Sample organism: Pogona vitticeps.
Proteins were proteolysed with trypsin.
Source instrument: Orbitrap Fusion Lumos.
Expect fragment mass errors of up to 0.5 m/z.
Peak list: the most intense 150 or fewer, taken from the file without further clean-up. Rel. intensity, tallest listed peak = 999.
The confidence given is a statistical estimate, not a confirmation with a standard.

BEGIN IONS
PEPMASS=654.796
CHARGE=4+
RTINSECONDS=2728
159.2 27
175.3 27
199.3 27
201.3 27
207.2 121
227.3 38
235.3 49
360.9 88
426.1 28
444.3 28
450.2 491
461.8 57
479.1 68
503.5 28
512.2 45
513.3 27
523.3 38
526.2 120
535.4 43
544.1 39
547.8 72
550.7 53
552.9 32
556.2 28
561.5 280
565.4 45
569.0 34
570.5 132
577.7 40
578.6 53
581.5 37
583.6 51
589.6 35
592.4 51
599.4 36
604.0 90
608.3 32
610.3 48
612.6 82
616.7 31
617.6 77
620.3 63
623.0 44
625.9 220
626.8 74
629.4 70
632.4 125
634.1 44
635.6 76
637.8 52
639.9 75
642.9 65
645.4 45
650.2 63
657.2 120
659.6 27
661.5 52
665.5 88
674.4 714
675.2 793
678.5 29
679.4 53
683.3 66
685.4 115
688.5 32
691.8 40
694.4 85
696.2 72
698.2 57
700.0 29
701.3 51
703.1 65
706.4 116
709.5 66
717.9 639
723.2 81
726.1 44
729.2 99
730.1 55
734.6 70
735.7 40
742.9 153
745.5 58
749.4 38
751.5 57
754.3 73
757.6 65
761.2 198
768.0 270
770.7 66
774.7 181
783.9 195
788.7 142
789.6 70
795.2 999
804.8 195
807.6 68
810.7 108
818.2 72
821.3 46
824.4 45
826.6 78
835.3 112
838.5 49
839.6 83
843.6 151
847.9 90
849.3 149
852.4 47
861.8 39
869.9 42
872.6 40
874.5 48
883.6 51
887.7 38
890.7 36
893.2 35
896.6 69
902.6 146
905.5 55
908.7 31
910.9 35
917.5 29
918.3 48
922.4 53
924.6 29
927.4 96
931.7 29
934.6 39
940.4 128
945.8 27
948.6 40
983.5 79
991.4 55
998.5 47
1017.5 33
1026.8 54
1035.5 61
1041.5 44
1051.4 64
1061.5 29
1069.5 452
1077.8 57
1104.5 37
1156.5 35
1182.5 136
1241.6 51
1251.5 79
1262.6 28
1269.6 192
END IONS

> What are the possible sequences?
AYTGREFDELSPEAQSDAC[+57.0215]RSAR [99%]

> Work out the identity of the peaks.
175.3 [y1] | 207.2 [a2] | 360.9 [y6^2] | 450.2 [y12^3] | 561.5 [y10^2] | 625.9 [y11^2] | 665.5 [y12-H2O^2] | 674.4 [y12^2] | 675.2 [b12-H2O^2 or b12-NH3^2] | 717.9 [y13^2] | 761.2 [y20^3] | 774.7 [y14^2 or b14-H2O^2] | 783.9 [b14^2] | 835.3 [y7] | 847.9 [b15^2] | 849.3 [y22^3] | 940.4 [b8] | 1069.5 [b9] | 1182.5 [b10] | 1269.6 [b11]

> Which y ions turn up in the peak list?
y1, y6, y7, y10, y11, y12, y13, y20 and y22.

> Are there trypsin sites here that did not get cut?
The chain stayed uncut after R5 and R20, which makes 2.